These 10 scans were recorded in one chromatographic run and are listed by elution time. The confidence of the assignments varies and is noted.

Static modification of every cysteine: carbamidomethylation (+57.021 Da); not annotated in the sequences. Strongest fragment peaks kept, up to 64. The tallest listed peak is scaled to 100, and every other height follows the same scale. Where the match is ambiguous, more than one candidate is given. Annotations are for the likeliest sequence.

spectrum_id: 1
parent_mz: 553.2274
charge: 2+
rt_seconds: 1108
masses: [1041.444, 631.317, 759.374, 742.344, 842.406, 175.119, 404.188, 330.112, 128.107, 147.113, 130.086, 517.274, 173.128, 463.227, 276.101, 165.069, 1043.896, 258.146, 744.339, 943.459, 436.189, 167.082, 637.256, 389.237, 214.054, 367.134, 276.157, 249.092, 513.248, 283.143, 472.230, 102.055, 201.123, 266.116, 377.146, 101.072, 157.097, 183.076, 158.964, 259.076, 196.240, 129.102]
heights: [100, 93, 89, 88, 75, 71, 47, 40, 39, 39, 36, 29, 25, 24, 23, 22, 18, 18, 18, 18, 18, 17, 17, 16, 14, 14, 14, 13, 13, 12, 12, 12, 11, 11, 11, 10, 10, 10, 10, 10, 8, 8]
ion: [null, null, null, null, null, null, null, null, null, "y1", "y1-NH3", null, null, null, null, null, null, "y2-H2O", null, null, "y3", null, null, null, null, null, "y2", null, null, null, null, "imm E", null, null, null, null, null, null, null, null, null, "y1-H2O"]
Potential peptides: {"TGCFGFCEK": "highly likely, 90%"}
Calculated monoisotopic mass: 1104.4369 Da
Measured neutral mass: 1104.440 Da

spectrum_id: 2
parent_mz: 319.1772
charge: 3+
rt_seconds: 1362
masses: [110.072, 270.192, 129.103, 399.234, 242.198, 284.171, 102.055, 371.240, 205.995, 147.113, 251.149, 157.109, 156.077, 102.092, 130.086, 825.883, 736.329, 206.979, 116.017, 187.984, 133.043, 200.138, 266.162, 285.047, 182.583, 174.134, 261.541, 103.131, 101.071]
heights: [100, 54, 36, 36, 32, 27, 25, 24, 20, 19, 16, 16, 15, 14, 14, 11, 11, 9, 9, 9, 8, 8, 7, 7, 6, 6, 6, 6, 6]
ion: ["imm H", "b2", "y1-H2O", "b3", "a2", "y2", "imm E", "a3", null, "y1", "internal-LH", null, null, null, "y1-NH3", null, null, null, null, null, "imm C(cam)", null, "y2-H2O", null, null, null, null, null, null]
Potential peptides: {"RLECLHK": "highly likely, 95%"}
Calculated monoisotopic mass: 954.5069 Da
Measured neutral mass: 954.510 Da

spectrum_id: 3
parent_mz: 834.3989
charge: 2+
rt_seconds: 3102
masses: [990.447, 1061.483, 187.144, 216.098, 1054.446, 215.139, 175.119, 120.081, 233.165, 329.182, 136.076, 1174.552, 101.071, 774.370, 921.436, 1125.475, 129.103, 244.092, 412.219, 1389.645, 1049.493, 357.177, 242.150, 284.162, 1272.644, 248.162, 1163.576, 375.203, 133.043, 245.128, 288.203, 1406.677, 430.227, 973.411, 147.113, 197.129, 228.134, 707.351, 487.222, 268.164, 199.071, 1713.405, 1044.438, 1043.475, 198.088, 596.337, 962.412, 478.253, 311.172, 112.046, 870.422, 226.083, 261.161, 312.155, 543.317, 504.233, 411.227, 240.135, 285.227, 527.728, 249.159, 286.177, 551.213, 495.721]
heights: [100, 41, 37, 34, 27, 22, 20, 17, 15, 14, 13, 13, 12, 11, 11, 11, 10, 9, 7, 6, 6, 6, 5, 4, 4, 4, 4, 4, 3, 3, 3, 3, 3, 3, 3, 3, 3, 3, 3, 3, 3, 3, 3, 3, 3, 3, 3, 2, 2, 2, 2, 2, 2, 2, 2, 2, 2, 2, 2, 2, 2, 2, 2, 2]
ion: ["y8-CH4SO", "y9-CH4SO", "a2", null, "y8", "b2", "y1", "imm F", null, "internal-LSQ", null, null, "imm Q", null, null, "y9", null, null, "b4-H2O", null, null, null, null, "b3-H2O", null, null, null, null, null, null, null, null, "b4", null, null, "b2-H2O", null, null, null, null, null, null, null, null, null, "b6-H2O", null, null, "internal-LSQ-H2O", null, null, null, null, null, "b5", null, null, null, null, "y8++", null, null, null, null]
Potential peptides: {"TLSQLAPFM[Oxidation]QNMDR": "about even, 60%", "TLSQLAPFMQNM[Oxidation]DR": "less likely, 25%"}
Measured neutral mass: 1666.783 Da

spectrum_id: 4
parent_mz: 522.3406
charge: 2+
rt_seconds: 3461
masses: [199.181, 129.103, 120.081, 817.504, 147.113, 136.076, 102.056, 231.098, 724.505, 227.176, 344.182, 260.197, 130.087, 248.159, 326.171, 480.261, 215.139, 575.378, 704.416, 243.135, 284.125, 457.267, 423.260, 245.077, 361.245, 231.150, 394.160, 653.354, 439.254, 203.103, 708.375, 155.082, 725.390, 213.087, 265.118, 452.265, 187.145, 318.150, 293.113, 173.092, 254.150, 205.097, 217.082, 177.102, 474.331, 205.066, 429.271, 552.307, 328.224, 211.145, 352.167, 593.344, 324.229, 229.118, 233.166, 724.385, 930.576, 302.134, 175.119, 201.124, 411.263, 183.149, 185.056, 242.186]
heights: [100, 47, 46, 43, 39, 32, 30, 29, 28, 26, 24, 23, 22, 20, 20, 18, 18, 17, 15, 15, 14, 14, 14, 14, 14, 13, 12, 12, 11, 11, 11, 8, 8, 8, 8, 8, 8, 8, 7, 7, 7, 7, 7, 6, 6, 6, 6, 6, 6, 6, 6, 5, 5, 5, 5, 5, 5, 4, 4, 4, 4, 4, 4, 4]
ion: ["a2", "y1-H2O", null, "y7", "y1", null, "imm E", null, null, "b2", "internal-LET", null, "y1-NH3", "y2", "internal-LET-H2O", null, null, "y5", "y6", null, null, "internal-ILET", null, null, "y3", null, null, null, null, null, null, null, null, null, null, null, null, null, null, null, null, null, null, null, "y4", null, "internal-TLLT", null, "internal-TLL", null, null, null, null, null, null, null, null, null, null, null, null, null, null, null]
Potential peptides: {"LILETLLTK": "almost certain, 99%"}
Calculated monoisotopic mass: 1042.6638 Da
Measured neutral mass: 1042.667 Da
Looks chimeric with: KFGFIDEATEYLK [z=3] - y2 (260.197), y3 (423.260), b4 (480.261), y4 (552.307), b5 (593.344), y5 (653.354), b6 (708.375), y6 (724.385)

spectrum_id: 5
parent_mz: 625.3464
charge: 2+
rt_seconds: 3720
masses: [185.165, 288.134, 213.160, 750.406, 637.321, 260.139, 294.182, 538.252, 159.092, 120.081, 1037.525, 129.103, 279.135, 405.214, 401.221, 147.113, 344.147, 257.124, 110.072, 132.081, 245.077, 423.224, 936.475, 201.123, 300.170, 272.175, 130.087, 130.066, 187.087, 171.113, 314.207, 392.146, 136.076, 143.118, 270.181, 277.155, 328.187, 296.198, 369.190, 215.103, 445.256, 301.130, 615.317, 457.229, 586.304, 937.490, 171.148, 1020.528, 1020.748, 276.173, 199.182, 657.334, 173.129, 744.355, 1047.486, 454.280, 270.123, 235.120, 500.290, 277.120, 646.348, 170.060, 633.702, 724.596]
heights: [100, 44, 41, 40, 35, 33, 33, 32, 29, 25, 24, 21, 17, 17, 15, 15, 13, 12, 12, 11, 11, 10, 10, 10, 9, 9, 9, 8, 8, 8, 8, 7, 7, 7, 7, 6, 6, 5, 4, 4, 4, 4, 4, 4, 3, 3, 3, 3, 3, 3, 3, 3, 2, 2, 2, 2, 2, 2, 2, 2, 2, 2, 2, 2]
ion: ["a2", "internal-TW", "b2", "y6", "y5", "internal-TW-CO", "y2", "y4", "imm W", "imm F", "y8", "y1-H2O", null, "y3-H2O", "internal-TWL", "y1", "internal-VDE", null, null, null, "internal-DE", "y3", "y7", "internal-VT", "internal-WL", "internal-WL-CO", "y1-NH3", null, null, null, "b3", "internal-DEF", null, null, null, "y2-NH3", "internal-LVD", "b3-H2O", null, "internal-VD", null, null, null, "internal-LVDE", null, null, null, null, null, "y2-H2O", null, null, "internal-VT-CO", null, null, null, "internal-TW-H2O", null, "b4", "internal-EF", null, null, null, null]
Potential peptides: {"IVTWLVDEFK": "almost certain, 99%"}
Calculated monoisotopic mass: 1248.6754 Da
Measured neutral mass: 1248.678 Da

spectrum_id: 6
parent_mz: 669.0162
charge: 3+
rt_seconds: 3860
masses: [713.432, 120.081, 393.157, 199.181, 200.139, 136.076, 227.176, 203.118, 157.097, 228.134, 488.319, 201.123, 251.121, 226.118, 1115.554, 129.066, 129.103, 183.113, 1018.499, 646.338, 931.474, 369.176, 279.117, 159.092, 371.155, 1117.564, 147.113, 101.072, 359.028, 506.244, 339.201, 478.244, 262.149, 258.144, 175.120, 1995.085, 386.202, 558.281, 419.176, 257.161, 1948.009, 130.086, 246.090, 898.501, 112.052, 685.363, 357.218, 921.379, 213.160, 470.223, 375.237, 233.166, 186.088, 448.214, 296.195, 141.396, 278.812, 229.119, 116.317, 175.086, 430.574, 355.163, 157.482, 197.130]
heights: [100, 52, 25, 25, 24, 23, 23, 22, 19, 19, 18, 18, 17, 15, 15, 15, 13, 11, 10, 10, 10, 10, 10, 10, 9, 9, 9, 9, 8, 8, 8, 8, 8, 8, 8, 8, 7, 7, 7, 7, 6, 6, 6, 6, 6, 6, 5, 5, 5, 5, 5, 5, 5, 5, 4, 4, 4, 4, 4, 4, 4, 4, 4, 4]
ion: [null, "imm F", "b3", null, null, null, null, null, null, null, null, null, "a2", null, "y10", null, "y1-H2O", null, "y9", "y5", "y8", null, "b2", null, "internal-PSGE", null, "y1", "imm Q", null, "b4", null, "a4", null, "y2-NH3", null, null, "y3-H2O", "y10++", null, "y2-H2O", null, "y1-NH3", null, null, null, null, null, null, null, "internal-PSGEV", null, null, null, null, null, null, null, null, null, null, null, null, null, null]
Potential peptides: {"FMNIISALPSGEVELEQK": "highly likely, 90%"}
Calculated monoisotopic mass: 2004.0238 Da
Measured neutral mass: 2004.027 Da

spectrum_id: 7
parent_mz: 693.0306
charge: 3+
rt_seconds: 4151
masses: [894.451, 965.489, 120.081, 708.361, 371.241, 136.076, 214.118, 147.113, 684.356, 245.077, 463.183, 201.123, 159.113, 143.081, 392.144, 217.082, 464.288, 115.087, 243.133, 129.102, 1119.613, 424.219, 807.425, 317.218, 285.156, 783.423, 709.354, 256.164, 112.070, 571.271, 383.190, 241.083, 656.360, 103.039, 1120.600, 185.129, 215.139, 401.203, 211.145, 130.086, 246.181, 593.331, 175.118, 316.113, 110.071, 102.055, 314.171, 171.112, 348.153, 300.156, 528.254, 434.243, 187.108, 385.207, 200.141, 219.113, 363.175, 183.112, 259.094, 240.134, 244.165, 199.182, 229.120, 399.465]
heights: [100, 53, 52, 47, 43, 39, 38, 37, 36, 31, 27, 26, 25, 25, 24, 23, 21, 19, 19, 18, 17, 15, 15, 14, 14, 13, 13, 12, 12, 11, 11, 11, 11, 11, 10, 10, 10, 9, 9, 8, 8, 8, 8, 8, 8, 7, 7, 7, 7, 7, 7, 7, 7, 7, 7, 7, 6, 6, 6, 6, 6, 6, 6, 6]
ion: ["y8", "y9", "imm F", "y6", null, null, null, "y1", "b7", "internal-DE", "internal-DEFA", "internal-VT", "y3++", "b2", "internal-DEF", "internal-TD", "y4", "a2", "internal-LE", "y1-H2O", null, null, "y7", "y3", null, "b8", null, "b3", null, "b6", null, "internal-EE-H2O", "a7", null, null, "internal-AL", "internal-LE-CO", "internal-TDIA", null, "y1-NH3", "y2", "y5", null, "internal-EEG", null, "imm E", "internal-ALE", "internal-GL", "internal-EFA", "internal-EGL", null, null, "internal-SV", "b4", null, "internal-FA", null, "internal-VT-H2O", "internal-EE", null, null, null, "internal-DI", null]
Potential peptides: {"AALEEGLVTDIASVDEFAVK": "almost certain, 99%"}
Calculated monoisotopic mass: 2076.0627 Da
Measured neutral mass: 2076.070 Da

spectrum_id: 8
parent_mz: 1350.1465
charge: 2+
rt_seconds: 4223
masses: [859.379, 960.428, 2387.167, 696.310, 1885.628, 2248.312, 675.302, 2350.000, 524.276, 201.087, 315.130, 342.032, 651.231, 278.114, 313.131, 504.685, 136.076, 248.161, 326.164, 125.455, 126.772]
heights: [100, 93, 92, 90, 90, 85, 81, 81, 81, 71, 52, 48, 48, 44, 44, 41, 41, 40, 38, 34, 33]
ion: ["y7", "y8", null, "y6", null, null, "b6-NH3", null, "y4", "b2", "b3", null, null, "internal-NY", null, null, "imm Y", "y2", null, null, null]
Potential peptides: {"AENYTLLAIDGTINSYTYGDFETK": "highly likely, 90%"}
Calculated monoisotopic mass: 2698.2650 Da
Measured neutral mass: 2698.278 Da

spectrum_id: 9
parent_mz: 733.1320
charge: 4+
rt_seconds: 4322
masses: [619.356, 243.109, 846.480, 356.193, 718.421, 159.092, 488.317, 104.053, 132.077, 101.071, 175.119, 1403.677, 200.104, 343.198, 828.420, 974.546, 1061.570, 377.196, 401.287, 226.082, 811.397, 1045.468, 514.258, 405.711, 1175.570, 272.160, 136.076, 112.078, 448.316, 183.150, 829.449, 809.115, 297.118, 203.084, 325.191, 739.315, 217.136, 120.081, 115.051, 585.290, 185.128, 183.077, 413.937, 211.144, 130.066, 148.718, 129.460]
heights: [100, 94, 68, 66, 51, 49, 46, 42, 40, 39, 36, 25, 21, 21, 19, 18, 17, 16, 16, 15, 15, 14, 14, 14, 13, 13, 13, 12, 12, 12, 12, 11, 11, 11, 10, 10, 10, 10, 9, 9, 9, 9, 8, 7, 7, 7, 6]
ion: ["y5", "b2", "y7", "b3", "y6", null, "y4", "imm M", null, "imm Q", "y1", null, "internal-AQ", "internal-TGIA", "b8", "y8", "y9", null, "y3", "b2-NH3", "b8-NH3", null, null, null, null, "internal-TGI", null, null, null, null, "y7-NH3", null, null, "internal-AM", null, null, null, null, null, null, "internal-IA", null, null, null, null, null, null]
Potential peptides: {"NQILSNTGIAMLAQANNNSQQVMSLLR": "highly likely, 90%"}
Calculated monoisotopic mass: 2928.4910 Da
Measured neutral mass: 2928.499 Da

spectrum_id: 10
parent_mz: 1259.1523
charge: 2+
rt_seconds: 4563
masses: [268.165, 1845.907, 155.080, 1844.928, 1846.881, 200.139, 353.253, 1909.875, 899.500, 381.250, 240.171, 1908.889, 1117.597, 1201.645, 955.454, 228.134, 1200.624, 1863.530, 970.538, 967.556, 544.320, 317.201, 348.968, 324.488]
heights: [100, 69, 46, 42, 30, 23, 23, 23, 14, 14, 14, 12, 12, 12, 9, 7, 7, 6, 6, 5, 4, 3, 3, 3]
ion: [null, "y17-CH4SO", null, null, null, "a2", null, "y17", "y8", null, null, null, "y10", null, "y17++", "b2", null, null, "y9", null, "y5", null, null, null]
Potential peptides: {"NIPGLLPSSSTWM[Oxidation]FAQNIANLAR": "highly likely, 90%"}
Calculated monoisotopic mass: 2516.2846 Da
Measured neutral mass: 2516.290 Da

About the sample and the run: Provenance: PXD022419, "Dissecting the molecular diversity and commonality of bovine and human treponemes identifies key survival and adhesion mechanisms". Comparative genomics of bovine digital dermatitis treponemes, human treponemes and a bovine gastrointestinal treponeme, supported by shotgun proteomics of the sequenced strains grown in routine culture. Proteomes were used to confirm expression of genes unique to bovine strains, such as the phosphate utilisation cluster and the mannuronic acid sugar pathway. Sample details: organism: Treponema pedis; material: cell pellet. The digesting enzyme was trypsin. Acquisition instrument: Q Exactive.